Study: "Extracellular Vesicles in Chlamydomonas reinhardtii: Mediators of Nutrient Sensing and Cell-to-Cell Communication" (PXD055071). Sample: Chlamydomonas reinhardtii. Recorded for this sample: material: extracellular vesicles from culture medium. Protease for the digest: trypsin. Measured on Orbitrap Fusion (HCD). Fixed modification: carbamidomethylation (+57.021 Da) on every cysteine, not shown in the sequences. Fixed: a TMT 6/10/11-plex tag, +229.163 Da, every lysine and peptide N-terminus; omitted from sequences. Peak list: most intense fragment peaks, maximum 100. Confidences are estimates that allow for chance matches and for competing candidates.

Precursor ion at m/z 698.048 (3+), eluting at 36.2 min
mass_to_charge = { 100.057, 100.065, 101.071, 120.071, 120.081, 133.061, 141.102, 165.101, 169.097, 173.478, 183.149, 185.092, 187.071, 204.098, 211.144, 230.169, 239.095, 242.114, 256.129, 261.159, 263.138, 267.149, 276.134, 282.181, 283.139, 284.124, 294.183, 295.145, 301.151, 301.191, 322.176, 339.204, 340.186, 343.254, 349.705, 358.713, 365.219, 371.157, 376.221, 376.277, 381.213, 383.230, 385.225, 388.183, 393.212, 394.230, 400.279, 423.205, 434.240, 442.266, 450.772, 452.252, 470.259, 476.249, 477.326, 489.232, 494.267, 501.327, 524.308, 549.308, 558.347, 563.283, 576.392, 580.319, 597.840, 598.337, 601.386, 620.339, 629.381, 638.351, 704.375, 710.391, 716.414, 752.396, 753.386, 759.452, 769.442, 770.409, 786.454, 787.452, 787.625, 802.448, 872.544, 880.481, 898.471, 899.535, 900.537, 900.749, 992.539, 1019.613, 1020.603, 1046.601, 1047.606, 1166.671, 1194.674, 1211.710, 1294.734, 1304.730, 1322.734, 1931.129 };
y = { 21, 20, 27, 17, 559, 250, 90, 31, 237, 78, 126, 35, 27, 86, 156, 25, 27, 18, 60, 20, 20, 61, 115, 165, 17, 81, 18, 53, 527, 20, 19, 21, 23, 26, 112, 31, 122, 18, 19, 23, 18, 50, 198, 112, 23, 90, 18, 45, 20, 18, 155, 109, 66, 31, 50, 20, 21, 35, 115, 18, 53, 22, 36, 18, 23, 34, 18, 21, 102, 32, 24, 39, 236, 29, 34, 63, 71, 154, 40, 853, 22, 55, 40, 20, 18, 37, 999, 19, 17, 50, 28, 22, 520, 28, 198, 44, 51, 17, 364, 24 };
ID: LGTGASALFFQPLATSPAN [very high]
Modified residues: only the fixed ones
Elemental formula: C93[13C]4H151N22[15N]O28
Cleavages seen: 16 of 18
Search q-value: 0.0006
Precursor neutral mass: 2091.122 Da
Identified fragments: 101.071 (imm(Q)), 120.081 (imm(F)), 133.061 (y1+), 141.102 (internal PA-CO), 169.097 (internal PA), 183.149 (internal PL-CO), 185.092 (internal SP), 187.071 (y2-NH3+), 204.098 (y2+), 211.144 (internal PL), 230.169 (tag ion), 256.129 (internal SPA), 261.159 (internal LF), 267.149 (internal FF-CO), 276.134 (internal FQ), 282.181 (internal PLA), 283.139 (y3-H2O+), 284.124 (y3-NH3+), 295.145 (internal FF), 301.151 (y3+), 339.204 (internal QPL), 343.254 (b1+), 371.157 (y4-NH3+), 383.230 (internal PLAT), 388.183 (y4+), 400.279 (b2+), 423.205 (internal FFQ), 470.259 (internal PLATS), 489.232 (y5+), 501.327 (b3+), 558.347 (b4+), 601.386 (a5+), 629.381 (b5+), 716.414 (b6+), 752.396 (y8-H2O+), 753.386 (y8-NH3+), 769.442 (b7-H2O+), 770.409 (y8+), 787.452 (b7+), 872.544 (a8+), 898.471 (y9+), 900.537 (b8+), 1019.613 (a9+), 1047.606 (b9+), 1194.674 (b10+), 1294.734 (a11+), 1304.730 (b11-H2O+), 1322.734 (b11+)